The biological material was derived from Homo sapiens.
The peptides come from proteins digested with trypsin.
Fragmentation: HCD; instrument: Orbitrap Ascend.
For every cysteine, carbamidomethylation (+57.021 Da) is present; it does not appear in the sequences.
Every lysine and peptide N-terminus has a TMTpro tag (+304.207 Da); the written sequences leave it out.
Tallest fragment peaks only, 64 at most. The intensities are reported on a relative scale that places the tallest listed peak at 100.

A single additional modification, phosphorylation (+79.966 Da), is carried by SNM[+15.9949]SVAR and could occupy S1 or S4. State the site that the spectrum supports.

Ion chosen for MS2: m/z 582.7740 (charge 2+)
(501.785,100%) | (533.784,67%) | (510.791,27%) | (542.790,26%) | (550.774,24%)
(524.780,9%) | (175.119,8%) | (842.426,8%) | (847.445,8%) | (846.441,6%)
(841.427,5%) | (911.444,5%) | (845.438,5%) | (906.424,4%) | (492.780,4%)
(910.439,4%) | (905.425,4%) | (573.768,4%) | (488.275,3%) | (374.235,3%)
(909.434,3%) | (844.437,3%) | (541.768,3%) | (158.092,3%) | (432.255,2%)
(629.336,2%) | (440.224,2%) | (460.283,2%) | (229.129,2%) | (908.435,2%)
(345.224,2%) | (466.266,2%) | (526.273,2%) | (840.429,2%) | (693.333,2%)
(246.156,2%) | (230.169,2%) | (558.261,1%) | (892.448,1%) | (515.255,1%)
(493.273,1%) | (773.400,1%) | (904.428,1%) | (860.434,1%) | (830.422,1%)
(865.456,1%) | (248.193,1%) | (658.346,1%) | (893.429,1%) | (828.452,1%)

On the basis of y4 at 432.255 and y6 at 693.333, the site that fits is S1, not S4. It is on S1, making the peptide S[+79.9663]NM[+15.9949]SVAR.

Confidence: very high
Fragment ions: 158.092 y1-NH3, 175.119 y1, 229.129 y2-NH3, 246.156 y2, 345.224 y3, 432.255 y4, 488.275 b2-H3PO4, 533.784 prec-H3PO4 2+, 550.774 prec-CH4SO 2+, 558.261 a2, 573.768 prec-H2O 2+, 629.336 y6-CH4SO, 693.333 y6, 892.448 b6-H3PO4